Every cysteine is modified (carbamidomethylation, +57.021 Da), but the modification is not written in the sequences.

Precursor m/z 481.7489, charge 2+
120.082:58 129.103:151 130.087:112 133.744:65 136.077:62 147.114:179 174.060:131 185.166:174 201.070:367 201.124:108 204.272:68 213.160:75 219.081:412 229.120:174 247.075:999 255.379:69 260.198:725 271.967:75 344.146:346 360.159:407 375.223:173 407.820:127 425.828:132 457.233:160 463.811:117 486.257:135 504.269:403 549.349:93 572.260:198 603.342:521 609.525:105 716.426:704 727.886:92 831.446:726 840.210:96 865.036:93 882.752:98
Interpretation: MDLVEN(+0.98)IK (almost certain)
Calculated monoisotopic mass: 961.4790 Da
Share of listed intensity explained: 77%
Bond coverage: 7 of 7
Organism: Homo sapiens
Measured neutral mass: 961.483 Da
Matched peaks: 247.08 [b2], 831.45 [y7], 260.20 [y2], 716.43 [y6], 603.34 [y5], 219.08 [a2], 360.16 [b3], 504.27 [y4], 344.15 [VEN(+0.98) internal], 147.11 [y1], 229.12 [DL internal], 185.17 [LV-CO internal], 375.22 [y3], 457.23 [DLVE internal], 129.10 [y1-H2O], 486.26 [y4-H2O], 130.09 [y1-NH3], 201.12 [DL-CO internal], 213.16 [LV internal]

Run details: This sample is of Homo sapiens origin. Digestion enzyme: trypsin. Fragmentation mode: HCD.